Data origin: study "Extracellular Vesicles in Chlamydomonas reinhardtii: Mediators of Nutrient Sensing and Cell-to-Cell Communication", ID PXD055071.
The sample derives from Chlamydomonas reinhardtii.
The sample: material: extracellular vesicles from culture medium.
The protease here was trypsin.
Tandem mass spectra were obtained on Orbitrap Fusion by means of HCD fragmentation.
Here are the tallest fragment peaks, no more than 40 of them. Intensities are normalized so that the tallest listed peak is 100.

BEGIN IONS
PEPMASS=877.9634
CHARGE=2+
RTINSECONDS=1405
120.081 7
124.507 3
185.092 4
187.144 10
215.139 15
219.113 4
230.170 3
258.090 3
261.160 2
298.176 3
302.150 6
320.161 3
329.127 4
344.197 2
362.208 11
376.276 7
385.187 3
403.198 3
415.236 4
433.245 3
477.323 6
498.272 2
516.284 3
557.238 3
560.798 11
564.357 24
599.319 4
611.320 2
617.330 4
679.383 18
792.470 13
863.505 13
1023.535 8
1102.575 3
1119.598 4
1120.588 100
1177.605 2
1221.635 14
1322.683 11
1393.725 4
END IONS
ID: TLFATTPC[Carbamidomethyl]ALDSTK[TMT6plex]
ID confidence: 99%
Calculated mass: 1753.9123 Da
Matched intensity: 92%
Bonds covered: 12 of 13
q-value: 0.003
Observed mass: 1753.912 Da
Peaks accounted for: 120.08 = imm(F), 187.14 = a2, 215.14 = b2, 219.11 = FA internal, 230.17 = cleaved tag, 258.09 = PC[Carbamidomethyl] internal, 261.16 = LF internal, 302.15 = FAT-H2O internal, 320.16 = FAT internal, 329.13 = PC[Carbamidomethyl]A internal, 344.20 = b3-H2O, 362.21 = b3, 376.28 = y1, 415.24 = b4-H2O, 433.25 = b4, 477.32 = y2, 516.28 = b5-H2O, 557.24 = PC[Carbamidomethyl]ALD internal, 560.80 = y8 2+, 564.36 = y3, 611.32 = y9 2+, 617.33 = b6-H2O, 679.38 = y4, 792.47 = y5, 863.51 = y6, 1023.54 = y7, 1102.58 = y8-H2O, 1120.59 = y8, 1221.64 = y9, 1322.68 = y10, 1393.73 = y11